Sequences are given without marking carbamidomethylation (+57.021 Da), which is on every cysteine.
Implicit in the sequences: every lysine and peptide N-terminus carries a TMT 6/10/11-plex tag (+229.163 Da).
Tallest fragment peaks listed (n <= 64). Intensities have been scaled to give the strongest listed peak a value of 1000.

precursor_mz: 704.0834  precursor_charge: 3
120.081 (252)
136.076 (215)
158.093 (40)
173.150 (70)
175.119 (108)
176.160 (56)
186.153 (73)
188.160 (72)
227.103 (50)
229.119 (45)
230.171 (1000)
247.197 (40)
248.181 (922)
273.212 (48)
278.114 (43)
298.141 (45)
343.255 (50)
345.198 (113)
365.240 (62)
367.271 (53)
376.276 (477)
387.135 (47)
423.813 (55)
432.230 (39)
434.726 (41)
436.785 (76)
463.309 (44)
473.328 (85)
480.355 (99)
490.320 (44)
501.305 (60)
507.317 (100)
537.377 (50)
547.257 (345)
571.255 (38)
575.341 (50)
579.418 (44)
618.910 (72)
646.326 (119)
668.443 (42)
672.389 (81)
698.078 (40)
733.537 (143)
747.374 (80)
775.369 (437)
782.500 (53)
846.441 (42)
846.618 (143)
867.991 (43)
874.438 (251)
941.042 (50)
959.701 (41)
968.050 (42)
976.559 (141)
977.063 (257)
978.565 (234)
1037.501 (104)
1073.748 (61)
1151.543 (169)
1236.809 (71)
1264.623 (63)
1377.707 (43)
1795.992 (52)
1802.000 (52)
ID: DSDVEVYNIIKK
Assignment confidence: very strong
Alternatives: n/a
PTMs: only the fixed ones
Formula: C87[13C]12H163N18[15N]3O28
Matched intensity: 57%
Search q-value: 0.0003
Protein match: Serine hydroxymethyltransferase, cytosolic (SHMT1, P34896)
Protein positions: 28-39
Organism: Homo sapiens
Order not fixed by the main ion series: none
Fragment assignments:
y1: 376.276
y2: 733.537
y2(2+): 367.271
y3: 846.618
y3(2+): 423.813
y4: 959.701
y4(2+): 480.355
y5: 1073.748
y5(2+): 537.377
y6: 1236.809
y6(2+): 618.910
y7(2+): 668.443
y9(2+): 782.500
b1: 345.198
b2: 432.230
b3: 547.257
b4: 646.326
b5: 775.369
b6: 874.438
b7: 1037.501
b8: 1151.543
b9: 1264.623
b10: 1377.707
b11(2+): 867.991
a5: 747.374
a6: 846.441
precursor-18(3+): 698.078
internal VE: 229.119
internal YN: 278.114
Y immonium: 136.076
cleaved tag: 230.171

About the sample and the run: The analysed material came from Homo sapiens. The sample: material: lung tissue; clinical group: never-smoker lung adenocarcinoma without EGFR or ALK alteration; extract: tryptic peptides, high-pH reversed-phase fraction, global proteome; fraction: 20. Proteolytic enzyme: trypsin. Instrument and fragmentation method: Q Exactive, HCD.